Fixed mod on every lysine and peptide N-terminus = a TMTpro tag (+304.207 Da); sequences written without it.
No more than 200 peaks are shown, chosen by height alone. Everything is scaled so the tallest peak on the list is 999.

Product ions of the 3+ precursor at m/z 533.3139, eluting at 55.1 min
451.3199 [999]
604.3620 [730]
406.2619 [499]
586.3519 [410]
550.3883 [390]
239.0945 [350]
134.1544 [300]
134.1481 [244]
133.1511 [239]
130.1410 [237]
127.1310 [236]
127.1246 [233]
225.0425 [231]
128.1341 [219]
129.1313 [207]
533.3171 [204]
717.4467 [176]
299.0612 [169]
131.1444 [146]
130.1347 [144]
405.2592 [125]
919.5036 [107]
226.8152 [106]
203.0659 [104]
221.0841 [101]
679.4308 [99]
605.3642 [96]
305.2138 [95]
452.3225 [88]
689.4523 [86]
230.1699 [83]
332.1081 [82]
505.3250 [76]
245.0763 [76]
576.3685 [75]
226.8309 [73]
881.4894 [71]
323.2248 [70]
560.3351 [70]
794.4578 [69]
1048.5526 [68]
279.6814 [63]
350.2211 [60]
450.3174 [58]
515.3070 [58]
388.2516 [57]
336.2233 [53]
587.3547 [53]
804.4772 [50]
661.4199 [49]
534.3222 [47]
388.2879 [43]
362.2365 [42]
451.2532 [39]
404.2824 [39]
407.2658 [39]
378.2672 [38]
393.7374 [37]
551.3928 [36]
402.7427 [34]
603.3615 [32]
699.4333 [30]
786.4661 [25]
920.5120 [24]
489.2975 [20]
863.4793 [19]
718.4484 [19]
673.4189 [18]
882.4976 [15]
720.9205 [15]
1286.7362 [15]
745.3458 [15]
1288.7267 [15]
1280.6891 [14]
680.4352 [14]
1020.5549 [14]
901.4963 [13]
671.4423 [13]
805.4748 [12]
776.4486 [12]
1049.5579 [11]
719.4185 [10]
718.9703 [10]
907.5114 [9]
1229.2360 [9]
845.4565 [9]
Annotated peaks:
451.32: y1
550.39: y2
679.43: y3
794.46: y4
881.49: y5
406.26: b1
604.36: b3
717.45: b4
804.48: b5
919.50: b6
1048.55: b7
661.42: y3-H2O
776.45: y4-H2O
863.48: y5-H2O
586.35: b3-H2O
699.43: b4-H2O
786.47: b5-H2O
901.50: b6-H2O
378.27: a1
576.37: a3
689.45: a4
1020.55: a7
533.32: prec+++
203.07: internal-SD
245.08: internal-DE
332.11: internal-SDE
305.21: intact tag
127.12: reporter
127.13: reporter
128.13: reporter
129.13: reporter
130.13: reporter
130.14: reporter
131.14: reporter
133.15: reporter
134.15: reporter
134.15: reporter
407.27: b1 isotope
452.32: y1 isotope
551.39: y2 isotope
587.35: b3-H2O isotope
605.36: b3 isotope
680.44: y3 isotope
718.45: b4 isotope
805.47: b5 isotope
882.50: y5 isotope
920.51: b6 isotope
1049.56: b7 isotope
Proposed sequence: TPTISDEVK
Est. probability: 99%
Other possibilities: none
Mods: only the fixed ones | Error: -1.3 ppm | Backbone bonds with an ion: 7 of 8 | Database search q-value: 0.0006 | Measured neutral mass: 1596.920 Da | Order taken from the database: P2-T3

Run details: Protease used: trypsin. Spectrometer: Orbitrap Fusion Lumos.